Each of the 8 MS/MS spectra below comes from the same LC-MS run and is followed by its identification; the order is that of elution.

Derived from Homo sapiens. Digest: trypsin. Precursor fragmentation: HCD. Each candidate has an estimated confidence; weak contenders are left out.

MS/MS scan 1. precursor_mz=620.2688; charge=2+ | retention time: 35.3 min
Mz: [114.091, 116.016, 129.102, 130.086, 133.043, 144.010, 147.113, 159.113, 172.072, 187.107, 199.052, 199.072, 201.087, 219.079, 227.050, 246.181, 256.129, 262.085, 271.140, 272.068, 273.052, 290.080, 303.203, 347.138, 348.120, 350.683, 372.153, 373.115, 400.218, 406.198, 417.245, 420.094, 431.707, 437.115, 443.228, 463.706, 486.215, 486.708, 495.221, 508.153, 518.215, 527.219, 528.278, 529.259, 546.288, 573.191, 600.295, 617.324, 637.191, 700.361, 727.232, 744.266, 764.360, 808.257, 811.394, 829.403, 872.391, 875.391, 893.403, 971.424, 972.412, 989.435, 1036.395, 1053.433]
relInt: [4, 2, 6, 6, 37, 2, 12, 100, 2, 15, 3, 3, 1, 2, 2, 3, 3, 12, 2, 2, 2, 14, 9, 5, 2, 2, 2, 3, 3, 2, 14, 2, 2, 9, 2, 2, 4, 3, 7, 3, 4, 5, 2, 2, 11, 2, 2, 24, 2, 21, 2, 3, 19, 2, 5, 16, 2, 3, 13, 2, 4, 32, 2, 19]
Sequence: SVC(cam)EM(ox)AENGVK
Estimated probability: 0.99
Species: Homo sapiens
Residues the ladder does not order: S1-V2
What each peak is:
y1: 147.113
y2: 246.181
y3: 303.203
y4: 417.245
y5: 546.288
y6: 617.324
y7: 764.360
y8: 893.403
y9: 1053.433
y9 2+: 527.219
b2: 187.107
b3: 347.138
y1-H2O: 129.102
y1-NH3: 130.086
y4-NH3: 400.218
y5-H2O: 528.278
y5-NH3: 529.259
y6-NH3: 600.295
y7-CH4SO: 700.361
y8-CH4SO: 829.403
y8-H2O: 875.391
y9-CH4SO: 989.435
y9-CH4SO 2+: 495.221
y9-H2O 2+: 518.215
a2: 159.113
int NG: 172.072
int AE: 201.087
int M(ox)A: 219.079
int C(cam)E-CO: 262.085
int NGV: 271.140
int C(cam)E-H2O: 272.068
int C(cam)E: 290.080
int EM(ox)A: 348.120
int AENG: 372.153
int C(cam)EM(ox): 437.115
int C(cam)EM(ox)A: 508.153
imm(C(cam)): 133.043

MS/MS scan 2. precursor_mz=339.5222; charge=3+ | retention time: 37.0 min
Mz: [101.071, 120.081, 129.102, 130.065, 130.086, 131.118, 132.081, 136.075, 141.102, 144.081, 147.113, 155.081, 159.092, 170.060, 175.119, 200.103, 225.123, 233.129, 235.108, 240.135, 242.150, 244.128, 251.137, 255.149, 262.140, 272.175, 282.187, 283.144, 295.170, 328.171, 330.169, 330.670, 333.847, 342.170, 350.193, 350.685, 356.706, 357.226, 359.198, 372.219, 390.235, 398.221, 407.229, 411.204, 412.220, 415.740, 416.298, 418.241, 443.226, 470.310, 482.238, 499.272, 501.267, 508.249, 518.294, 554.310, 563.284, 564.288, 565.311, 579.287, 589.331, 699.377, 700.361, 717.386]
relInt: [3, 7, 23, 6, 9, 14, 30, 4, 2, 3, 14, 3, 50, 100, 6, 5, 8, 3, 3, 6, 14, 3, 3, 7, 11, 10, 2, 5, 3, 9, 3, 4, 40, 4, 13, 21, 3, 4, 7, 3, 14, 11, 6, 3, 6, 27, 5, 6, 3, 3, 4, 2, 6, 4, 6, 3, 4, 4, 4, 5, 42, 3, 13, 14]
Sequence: WLQAQKDK
Estimated probability: 0.99
Species: Homo sapiens
Residues the ladder does not order: none
What each peak is:
y1: 147.113
y2: 262.140
y3: 390.235
y4: 518.294
y5: 589.331
y5 2+: 295.170
y6: 717.386
y6 2+: 359.198
y7 2+: 415.740
y1-H2O: 129.102
y1-NH3: 130.086
y2-H2O: 244.128
y4-NH3: 501.267
y4-NH3 2+: 251.137
y6-H2O: 699.377
y6-NH3: 700.361
y6-H2O 2+: 350.193
y6-NH3 2+: 350.685
y7-NH3 2+: 407.229
b3-NH3: 411.204
b4-NH3: 482.238
a2: 272.175
parent-NH3 3+: 333.847
int QA: 200.103
int LQ: 242.150
int AQKD: 443.226
imm(Q): 101.071
imm(W): 159.092

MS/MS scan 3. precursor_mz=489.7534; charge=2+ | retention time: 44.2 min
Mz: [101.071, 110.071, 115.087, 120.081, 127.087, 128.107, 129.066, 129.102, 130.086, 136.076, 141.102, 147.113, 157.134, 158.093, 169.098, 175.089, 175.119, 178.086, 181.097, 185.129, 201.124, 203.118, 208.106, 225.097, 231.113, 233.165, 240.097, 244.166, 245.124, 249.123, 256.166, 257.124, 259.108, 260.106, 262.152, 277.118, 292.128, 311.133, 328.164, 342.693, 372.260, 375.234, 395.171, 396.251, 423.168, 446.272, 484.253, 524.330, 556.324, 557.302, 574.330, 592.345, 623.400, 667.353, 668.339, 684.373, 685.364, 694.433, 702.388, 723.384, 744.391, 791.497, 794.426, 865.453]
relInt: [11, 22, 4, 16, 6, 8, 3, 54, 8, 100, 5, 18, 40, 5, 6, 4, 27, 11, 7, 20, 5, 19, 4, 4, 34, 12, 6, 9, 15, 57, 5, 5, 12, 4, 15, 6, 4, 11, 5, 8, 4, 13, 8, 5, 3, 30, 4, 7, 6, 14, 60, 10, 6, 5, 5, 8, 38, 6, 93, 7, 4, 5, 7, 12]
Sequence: (ac)-AYQQALSR
Estimated probability: 0.99
Species: Homo sapiens
Residues the ladder does not order: none
What each peak is:
y1: 175.119
y2: 262.152
y3: 375.234
y4: 446.272
y5: 574.330
y6: 702.388
y7: 865.453
b2: 277.118
y1-NH3: 158.093
y2-NH3: 245.124
y5-H2O: 556.324
y5-NH3: 557.302
y6-H2O: 684.373
y6-NH3: 685.364
y6-H2O 2+: 342.693
b2-H2O: 259.108
a2: 249.123
int AL-CO: 157.134
int AL: 185.129
int LS: 201.124
int QQ: 257.124
int YQ: 292.128
int QQA: 328.164
imm(Q): 101.071
imm(Y): 136.076

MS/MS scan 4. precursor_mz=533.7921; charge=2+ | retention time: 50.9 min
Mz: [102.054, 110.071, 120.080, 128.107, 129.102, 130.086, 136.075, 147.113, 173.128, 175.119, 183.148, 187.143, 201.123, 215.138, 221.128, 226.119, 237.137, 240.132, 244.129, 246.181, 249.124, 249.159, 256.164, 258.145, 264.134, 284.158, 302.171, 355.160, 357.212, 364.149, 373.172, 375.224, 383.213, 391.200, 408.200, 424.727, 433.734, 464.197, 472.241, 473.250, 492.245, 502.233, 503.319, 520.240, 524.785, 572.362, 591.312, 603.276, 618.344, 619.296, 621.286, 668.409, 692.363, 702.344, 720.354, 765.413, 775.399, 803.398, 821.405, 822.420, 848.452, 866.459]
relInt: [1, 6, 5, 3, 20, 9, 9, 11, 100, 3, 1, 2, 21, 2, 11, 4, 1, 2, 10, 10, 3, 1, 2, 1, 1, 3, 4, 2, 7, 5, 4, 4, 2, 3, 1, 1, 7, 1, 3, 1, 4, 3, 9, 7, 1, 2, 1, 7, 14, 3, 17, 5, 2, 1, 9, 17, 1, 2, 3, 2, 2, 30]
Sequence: SLTFDKEVK
Estimated probability: 0.99
Species: Homo sapiens
Residues the ladder does not order: S1-L2
What each peak is:
y1: 147.113
y2: 246.181
y3: 375.224
y4: 503.319
y5: 618.344
y6: 765.413
y6 2+: 383.213
y7: 866.459
y7 2+: 433.734
b2: 201.123
b3: 302.171
b6: 692.363
b7: 821.405
y1-H2O: 129.102
y1-NH3: 130.086
y3-H2O: 357.212
y7-H2O: 848.452
y7-H2O 2+: 424.727
b3-H2O: 284.158
b7-H2O: 803.398
a2: 173.128
parent-H2O 2+: 524.785
int LT-CO: 187.143
int LT: 215.138
int TF-CO: 221.128
int KE-H2O: 240.132
int DK: 244.129
int TF: 249.124
int KE: 258.145
int DKE-H2O: 355.160
int TFD: 364.149
int DKE: 373.172
int FDK: 391.200
int DKEV: 472.241
int TFDK: 492.245
int FDKE: 520.240
imm(E): 102.054
imm(F): 120.080

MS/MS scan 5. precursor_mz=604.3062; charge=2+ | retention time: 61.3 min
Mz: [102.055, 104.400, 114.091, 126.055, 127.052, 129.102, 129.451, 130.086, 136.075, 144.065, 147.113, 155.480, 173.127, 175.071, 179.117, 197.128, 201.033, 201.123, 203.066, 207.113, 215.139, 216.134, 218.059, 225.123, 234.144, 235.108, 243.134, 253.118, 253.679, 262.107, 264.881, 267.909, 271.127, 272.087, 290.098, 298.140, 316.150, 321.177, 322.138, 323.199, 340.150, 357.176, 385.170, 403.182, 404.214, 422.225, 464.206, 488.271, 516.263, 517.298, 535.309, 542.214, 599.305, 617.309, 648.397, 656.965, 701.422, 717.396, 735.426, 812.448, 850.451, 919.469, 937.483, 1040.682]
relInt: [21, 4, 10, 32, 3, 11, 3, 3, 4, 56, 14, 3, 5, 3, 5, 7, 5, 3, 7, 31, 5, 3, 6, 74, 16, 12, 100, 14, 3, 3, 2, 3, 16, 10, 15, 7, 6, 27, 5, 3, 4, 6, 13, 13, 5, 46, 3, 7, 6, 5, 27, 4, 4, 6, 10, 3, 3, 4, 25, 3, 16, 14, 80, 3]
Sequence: (ac)-EVSDSLLTSSK
Estimated probability: 0.99
Species: Homo sapiens
Residues the ladder does not order: E1-V2
What each peak is:
y1: 147.113
y2: 234.144
y3: 321.177
y4: 422.225
y5: 535.309
y6: 648.397
y7: 735.426
y8: 850.451
y9: 937.483
b2: 271.127
y1-H2O: 129.102
y1-NH3: 130.086
y2-H2O: 216.134
y4-H2O: 404.214
y5-H2O: 517.298
y9-H2O: 919.469
b2-H2O: 253.118
b3-H2O: 340.150
b5-H2O: 542.214
a1: 144.065
a2: 243.134
int SL-CO: 173.127
int SS: 175.071
int LT-H2O: 197.128
int SL: 201.123
int SD: 203.066
int LT: 215.139
int SDS-H2O: 272.087
int SDS: 290.098
int DSL-H2O: 298.140
int DSL: 316.150
int SDSL: 403.182
imm(E): 102.055

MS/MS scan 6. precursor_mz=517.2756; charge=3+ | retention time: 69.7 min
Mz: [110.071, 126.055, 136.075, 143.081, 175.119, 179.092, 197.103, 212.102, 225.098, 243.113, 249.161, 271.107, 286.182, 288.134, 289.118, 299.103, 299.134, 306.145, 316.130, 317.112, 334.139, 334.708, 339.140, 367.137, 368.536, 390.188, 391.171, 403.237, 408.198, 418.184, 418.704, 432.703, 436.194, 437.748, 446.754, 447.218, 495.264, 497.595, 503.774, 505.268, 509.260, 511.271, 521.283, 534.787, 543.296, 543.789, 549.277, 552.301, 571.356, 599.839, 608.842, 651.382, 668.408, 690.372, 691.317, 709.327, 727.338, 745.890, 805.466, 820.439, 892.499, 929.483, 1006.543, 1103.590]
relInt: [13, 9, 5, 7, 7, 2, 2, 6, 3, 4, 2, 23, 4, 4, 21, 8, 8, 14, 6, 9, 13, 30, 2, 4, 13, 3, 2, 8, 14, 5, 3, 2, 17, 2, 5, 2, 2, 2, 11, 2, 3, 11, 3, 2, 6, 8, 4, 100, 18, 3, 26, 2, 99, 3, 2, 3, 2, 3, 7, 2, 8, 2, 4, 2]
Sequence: (ac)-QYLPNSHPPTVVR
Estimated probability: 0.99
Species: Homo sapiens
Residues the ladder does not order: P9-V12
What each peak is:
y1: 175.119
y5: 571.356
y5 2+: 286.182
y6: 668.408
y6 2+: 334.708
y7: 805.466
y7 2+: 403.237
y8: 892.499
y8 2+: 446.754
y9: 1006.543
y9 2+: 503.774
y10: 1103.590
y10 2+: 552.301
y10 3+: 368.536
y11 2+: 608.842
y12 2+: 690.372
b2: 334.139
y6-NH3: 651.382
y8-H2O 2+: 437.748
y9-NH3 2+: 495.264
y10-H2O 2+: 543.296
y10-NH3 2+: 543.789
y11-H2O 2+: 599.839
b2-H2O: 316.130
b2-NH3: 317.112
b6-H2O: 727.338
b7-H2O 2+: 432.703
a1: 143.081
a2: 306.145
parent-H2O 3+: 511.271
int SH-CO: 197.103
int PN: 212.102
int SH: 225.098
int PNS: 299.134
int NSH: 339.140
int PNSH: 436.194
imm(H): 110.071
imm(Y): 136.075

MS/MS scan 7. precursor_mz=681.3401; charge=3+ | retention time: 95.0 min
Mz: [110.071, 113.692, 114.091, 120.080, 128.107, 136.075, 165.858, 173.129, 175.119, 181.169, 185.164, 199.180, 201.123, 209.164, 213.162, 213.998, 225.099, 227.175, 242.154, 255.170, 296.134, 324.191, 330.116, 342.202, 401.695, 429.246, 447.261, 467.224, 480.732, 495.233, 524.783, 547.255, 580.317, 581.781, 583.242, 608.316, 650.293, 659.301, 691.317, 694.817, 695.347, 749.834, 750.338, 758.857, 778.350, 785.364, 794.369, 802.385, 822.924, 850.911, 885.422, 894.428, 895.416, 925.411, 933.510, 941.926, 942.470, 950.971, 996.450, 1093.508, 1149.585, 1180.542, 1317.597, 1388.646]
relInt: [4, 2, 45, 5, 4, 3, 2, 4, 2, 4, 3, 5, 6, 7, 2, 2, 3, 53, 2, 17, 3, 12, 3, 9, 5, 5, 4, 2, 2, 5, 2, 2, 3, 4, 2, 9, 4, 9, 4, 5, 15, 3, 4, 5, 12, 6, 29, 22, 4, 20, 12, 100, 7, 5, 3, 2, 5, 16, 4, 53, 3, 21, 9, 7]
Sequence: (ac)-VLSIAQAHSPAFSC(cam)EQVR
Estimated probability: 0.99
Species: Homo sapiens
Residues the ladder does not order: C14-V17
What each peak is:
y1: 175.119
y5: 691.317
y6: 778.350
y7: 925.411
y8: 996.450
y9: 1093.508
y9 2+: 547.255
y10: 1180.542
y11: 1317.597
y11 2+: 659.301
y12: 1388.646
y12 2+: 694.817
y13 2+: 758.857
y14 2+: 794.369
y15 2+: 850.911
y16 2+: 894.428
y17 2+: 950.971
b2: 255.170
b3: 342.202
y11-H2O 2+: 650.293
y13-NH3 2+: 750.338
y14-H2O 2+: 785.364
y16-H2O 2+: 885.422
b3-H2O: 324.191
a1: 114.091
a2: 227.175
int LS-CO: 173.129
int LS: 201.123
int HS: 225.099
int AHS: 296.134
imm(H): 110.071
imm(F): 120.080

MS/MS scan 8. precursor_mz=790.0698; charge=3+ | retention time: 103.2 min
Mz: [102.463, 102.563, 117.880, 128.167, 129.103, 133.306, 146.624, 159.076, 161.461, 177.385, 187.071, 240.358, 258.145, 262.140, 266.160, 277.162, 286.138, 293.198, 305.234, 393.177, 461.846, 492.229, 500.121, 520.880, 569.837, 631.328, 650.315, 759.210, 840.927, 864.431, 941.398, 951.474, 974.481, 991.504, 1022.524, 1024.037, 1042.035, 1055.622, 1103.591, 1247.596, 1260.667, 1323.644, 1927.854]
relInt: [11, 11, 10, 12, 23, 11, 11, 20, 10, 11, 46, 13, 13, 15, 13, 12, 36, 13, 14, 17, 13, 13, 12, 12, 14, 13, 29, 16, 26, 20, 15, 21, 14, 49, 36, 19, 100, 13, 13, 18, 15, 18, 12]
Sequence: DAVTTTVTGAKDSVASTITGVMDK
Estimated probability: 0.90
Species: Homo sapiens
Residues the ladder does not order: D1-A2, T5-V7, T8-K11, D12-S13, S16-I18, T19-V21, D23-K24
What each peak is:
y2: 262.140
y3: 393.177
y6: 650.315
y9: 951.474
y10: 1022.524
y13: 1323.644
y17 2+: 840.927
y20 2+: 991.504
y21 2+: 1042.035
b2: 187.071
b3: 286.138
b13: 1247.596
y1-H2O: 129.103
y11-H2O: 1103.591
a2: 159.076
a3: 258.145